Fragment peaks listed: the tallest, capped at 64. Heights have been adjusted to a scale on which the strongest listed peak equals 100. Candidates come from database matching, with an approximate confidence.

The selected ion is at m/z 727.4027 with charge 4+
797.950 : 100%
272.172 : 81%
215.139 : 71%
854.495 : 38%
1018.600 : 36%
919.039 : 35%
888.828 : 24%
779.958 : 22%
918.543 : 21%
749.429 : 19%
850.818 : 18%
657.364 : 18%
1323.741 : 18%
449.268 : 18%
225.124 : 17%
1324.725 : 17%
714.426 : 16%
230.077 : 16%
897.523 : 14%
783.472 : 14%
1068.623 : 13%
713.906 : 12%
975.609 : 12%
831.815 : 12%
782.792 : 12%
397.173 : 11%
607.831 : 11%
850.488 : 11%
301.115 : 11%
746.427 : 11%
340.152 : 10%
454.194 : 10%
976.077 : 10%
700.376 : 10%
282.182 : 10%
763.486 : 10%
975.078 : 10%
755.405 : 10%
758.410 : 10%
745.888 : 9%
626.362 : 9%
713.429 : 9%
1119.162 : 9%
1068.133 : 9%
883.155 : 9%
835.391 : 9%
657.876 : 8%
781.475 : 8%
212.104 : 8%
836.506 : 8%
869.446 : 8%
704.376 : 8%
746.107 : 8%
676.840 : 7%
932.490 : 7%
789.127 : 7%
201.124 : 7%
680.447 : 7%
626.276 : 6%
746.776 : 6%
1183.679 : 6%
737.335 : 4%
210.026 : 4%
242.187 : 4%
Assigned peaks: y2 +PR 272.172; y7 897.523; y7++ 449.268; y10++ +TTD 607.831; y11++ +V 657.364; y12++ +I 713.906; y13++ +A 749.429; y14++ +P 797.950; y15++ +L 854.495; y16++ +K 918.543; y17++ +L 975.078; y18++ +S 1018.600; y19++ +V 1068.133; y20+++ +T 746.107; y24+++ 850.488; y25+++ +D 888.828; y25-H2O++ 1323.741; b2-H2O 225.124; b3-H2O 340.152; b4-H2O 397.173; b5-H2O 454.194; a2 215.139; internal-TV 201.124; internal-DGG 230.077; internal-LK 242.187; internal-LPA 282.182; internal-DGGA 301.115; y24+++ isotope 850.818; y16++ isotope 919.039
Plausible peptides:
#1 EIDGGAQTVSLKLPAIVTTDLRLNEPR | almost certain, 99%
Modified residues: none; Formula: C126H216N36O42; Calculated monoisotopic mass: 2905.5873 Da; Precursor error: -1.9 ppm; Bonds covered: 15 of 26; Observed mass: 2905.582 Da; Order not shown by the fragments: E1-I2, G4-Q7, T18-D20, L21-E25, P26-R27

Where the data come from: Protease: trypsin. The measurements used Q Exactive HF as the mass spectrometer and HCD for fragmentation.